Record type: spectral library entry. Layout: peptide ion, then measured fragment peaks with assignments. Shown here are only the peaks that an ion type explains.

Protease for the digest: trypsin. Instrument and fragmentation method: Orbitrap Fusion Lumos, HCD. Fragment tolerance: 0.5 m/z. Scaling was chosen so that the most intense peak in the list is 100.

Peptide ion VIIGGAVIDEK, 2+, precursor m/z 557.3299
185.20	71	a2+
213.21	43	b2+
258.17	4	y2-H2O+
276.16	7	y2+
326.31	2	b3+
391.20	11	y3+
392.20	2	y3+ M+1
451.46	5	y9++
483.38	3	a6+
504.33	14	y4+
505.39	4	y4+ M+1
511.38	4	b6+
603.45	7	y5+
604.40	2	y5+ M+1
674.41	4	y6+
675.40	2	y6+ M+1
731.43	18	y7+
732.44	7	y7+ M+1
788.48	80	y8+
789.42	34	y8+ M+1
901.59	100	y9+
902.54	56	y9+ M+1
1014.61	5	y10+
1015.61	3	y10+ M+1
Assignment confidence: 99%

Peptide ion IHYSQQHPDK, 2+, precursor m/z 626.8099
223.20	13	a2+
234.17	20	b2-NH3+
251.21	54	b2+
262.18	5	y2+
341.21	4	y3-H2O+
359.27	33	y3+
360.23	4	y3+ M+1
396.25	3	b3-H2O+
414.30	18	b3+
415.24	4	b3+ M+1
478.34	5	y4-H2O+
496.33	9	y4+
561.51	11	y9-H2O++
570.54	86	y9++
607.38	2	y5-NH3+
617.67	11	prec-H2O++
624.45	3	y5+
735.37	2	y6-NH3+
752.46	3	y6+
757.41	8	b6+
758.40	3	b6+ M+1
821.46	2	y7-H2O+
839.52	37	y7+
840.48	16	y7+ M+1
866.53	7	a7+
894.49	10	b7+
895.50	4	b7+ M+1
984.48	7	y8-H2O+
1002.54	100	y8+
1003.48	47	y8+ M+1
1139.57	3	y9+
1140.62	2	y9+ M+1
Assignment confidence: 99%